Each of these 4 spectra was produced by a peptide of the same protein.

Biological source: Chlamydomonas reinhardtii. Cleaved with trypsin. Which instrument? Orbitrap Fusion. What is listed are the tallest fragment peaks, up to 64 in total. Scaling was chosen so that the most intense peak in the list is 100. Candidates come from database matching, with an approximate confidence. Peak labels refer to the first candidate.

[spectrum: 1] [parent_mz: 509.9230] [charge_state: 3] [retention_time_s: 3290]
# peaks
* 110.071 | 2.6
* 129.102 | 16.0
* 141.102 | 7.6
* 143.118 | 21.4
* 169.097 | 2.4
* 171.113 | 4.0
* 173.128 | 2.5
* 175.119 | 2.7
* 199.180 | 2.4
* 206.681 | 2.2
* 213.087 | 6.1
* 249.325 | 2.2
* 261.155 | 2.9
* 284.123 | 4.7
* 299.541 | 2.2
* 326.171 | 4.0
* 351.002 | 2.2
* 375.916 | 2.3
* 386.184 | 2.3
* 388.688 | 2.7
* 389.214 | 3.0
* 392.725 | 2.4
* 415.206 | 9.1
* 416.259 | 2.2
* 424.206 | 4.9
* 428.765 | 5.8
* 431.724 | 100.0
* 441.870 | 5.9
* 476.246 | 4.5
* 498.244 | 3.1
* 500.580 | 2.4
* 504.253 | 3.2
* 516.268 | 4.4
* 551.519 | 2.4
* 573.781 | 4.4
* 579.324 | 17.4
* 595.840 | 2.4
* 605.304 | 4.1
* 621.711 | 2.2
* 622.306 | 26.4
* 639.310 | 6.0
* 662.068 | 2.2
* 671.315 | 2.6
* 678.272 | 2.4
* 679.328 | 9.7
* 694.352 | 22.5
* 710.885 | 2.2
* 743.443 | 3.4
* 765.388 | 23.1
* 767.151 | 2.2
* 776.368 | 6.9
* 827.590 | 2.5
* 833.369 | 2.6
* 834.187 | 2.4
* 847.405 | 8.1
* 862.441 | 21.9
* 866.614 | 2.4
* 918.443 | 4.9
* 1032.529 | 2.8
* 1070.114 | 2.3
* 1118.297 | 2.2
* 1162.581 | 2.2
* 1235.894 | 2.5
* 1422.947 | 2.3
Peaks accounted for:
261.16  y3 +GGK
389.21  y5 +GA
476.25  y6 +S
639.31  y7 +Y
776.37  y8 +H
388.69  y8^2
847.41  y9 +A
424.21  y9^2
918.44  y10 +A
516.27  y11^2 +L
573.78  y12^2 +D
622.31  y13^2 +P
415.21  y13^3
679.33  y14^2 +N
171.11  b2 +GL
129.10  y1-H2O
143.12  a2
504.25  precursor-NH3^3
326.17  int. PDL
605.30  int. PDLAAH
110.07  immonium H
Candidates, best first:
  GLNPDLAAHYSGAGGK, probability 99%

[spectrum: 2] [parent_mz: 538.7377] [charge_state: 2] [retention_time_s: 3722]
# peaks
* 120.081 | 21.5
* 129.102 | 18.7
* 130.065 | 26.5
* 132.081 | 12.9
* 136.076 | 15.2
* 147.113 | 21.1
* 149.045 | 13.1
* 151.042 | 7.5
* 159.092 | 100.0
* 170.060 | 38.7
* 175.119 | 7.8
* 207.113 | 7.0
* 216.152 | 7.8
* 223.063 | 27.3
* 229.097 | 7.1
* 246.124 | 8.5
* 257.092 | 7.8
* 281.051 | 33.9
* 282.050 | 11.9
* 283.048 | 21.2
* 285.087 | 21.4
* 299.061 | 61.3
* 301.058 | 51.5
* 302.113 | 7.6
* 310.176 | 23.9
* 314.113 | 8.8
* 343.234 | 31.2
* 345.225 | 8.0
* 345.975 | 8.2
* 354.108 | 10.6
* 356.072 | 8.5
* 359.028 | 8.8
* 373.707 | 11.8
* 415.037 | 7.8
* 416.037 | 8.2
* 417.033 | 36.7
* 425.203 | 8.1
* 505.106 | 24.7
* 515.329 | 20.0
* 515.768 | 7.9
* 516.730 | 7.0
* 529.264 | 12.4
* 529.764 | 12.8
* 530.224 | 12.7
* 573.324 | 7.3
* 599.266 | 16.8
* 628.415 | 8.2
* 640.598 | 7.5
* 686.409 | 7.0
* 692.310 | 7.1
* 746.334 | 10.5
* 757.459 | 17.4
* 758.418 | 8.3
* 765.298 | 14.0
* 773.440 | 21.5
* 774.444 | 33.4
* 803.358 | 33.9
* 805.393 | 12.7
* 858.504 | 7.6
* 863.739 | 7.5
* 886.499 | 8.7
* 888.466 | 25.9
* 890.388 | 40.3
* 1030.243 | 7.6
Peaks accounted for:
147.11  y1 +K
310.18  y2 +Y
425.20  y3 +D
599.27  y5 +SS
746.33  y6 +F
803.36  y7 +G
890.39  y8 +S
129.10  y1-H2O
246.12  a2
530.22  precursor-NH3^2
120.08  immonium F
136.08  immonium Y
159.09  immonium W
Candidates, best first:
  WSGFSSDYK, probability 99%

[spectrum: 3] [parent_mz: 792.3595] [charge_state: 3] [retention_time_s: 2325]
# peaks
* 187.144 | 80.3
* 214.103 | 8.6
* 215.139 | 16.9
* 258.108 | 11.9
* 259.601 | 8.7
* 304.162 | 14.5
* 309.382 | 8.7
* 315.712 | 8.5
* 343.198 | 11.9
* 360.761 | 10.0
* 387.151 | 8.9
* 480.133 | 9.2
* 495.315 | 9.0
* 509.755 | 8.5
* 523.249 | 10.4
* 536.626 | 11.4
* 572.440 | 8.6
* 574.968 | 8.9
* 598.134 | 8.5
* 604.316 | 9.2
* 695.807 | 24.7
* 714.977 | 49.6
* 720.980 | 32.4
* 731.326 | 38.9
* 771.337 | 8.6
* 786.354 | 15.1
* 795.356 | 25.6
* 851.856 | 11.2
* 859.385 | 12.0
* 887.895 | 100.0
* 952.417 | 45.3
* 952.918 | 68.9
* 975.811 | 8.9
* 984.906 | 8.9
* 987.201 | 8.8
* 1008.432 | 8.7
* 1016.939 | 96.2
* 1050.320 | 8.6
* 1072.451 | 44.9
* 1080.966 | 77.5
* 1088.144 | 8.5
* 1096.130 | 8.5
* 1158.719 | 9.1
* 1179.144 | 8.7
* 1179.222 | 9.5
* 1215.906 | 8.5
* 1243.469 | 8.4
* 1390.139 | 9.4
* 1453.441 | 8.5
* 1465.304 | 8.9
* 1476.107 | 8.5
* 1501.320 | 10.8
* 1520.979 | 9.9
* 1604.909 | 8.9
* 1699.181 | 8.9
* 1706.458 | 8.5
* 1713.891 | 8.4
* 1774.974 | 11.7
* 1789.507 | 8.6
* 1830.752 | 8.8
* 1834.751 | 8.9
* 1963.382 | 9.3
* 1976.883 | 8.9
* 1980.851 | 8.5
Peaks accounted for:
304.16  y2 +ER
523.25  y8^2
695.81  y11^2 +SEE
731.33  y12^2 +A
795.36  y13^2 +Q
859.39  y14^2 +Q
887.90  y15^2 +G
952.42  y16^2 +E
1016.94  y17^2 +E
1080.97  y18^2 +Q
720.98  y18^3
215.14  b2 +TL
343.20  b3 +Q
1008.43  y17-NH3^2
1072.45  y18-NH3^2
187.14  a2
258.11  int. QE
387.15  int. QEE
952.92  y16^2 iso1
Candidates, best first:
  TLQEEGQQASEEREETPEER, probability 99%

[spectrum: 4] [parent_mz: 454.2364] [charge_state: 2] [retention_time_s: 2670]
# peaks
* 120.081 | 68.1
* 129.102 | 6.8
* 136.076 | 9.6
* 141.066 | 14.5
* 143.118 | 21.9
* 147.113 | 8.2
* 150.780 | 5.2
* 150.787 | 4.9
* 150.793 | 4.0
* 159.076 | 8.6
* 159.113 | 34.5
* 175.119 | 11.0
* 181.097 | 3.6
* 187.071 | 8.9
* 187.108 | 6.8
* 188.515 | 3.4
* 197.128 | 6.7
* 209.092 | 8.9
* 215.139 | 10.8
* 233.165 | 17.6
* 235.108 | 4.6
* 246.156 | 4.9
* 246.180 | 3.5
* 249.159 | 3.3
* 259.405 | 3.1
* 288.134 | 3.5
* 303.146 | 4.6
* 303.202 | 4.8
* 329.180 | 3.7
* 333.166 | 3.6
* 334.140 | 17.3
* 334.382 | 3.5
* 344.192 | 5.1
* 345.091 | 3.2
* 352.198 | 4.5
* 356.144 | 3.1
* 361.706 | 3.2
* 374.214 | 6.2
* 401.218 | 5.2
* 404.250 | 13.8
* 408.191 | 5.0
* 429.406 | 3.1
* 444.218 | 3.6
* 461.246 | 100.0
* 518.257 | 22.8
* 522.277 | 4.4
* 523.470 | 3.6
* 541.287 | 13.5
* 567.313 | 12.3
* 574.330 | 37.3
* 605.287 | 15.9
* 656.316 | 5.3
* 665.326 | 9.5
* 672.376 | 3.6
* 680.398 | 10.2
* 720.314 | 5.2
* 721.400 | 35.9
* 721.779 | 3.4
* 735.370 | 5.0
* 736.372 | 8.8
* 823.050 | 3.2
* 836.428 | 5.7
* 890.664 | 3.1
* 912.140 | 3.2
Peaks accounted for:
175.12  y1 +R
246.16  y2 +A
374.21  y3 +Q
461.25  y4 +S
574.33  y5 +I
721.40  y6 +F
836.43  y7 +D
187.07  b2 +AD
334.14  b3 +F
444.22  y4-NH3
352.20  y6-H2O^2
159.08  a2
329.18  int. ISQ
120.08  immonium F
Candidates, best first:
  ADFISQAR, probability 99%

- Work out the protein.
  Glucosidase 2 subunit beta (CHLRE_17g725350v5, A0A2K3CQK9).

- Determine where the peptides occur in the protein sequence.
  GLNPDLAAHYSGAGGK (25-40), ADFISQAR (144-151), TLQEEGQQASEEREETPEER (231-250), WSGFSSDYK (503-511).

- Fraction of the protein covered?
  9% of the sequence (53 out of 593 residues).